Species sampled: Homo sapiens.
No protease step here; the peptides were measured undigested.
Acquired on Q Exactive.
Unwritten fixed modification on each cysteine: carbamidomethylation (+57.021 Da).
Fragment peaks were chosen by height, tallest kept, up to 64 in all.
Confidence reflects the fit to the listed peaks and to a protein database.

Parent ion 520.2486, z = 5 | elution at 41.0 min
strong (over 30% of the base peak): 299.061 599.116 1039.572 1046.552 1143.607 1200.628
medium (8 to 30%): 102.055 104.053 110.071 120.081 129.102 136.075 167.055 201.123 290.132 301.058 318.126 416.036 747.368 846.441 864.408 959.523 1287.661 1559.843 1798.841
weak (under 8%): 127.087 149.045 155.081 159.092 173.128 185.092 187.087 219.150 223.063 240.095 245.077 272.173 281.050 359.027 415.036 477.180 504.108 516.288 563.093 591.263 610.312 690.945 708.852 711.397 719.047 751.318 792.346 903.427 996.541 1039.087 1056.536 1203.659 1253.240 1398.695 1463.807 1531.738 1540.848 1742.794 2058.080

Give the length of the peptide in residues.
Residue count: 21.

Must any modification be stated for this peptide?
None to report.

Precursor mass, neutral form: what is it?
2596.207 Da, where the mass equals 5 times (m/z − 1.00728).

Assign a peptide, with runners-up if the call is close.
MWISKQEYDESGPSIVHRKCF (90%)

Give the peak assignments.
610.312 y4
747.368 y5
846.441 y6
959.523 y7
1046.552 y8
1143.607 y9
1200.628 y10
1287.661 y11
708.852 y12^2+
1531.738 y13
318.126 b2
903.427 b7
591.263 b9^2+
1398.695 y12-H2O
290.132 a2
127.087 internal GP-CO
155.081 internal GP
173.128 internal IS-CO
185.092 internal PS
201.123 internal IS
245.077 internal DE
102.055 imm(E)
104.053 imm(M)
110.071 imm(H)
120.081 imm(F)
136.075 imm(Y)
159.092 imm(W)

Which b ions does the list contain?
b2, b7 and b9.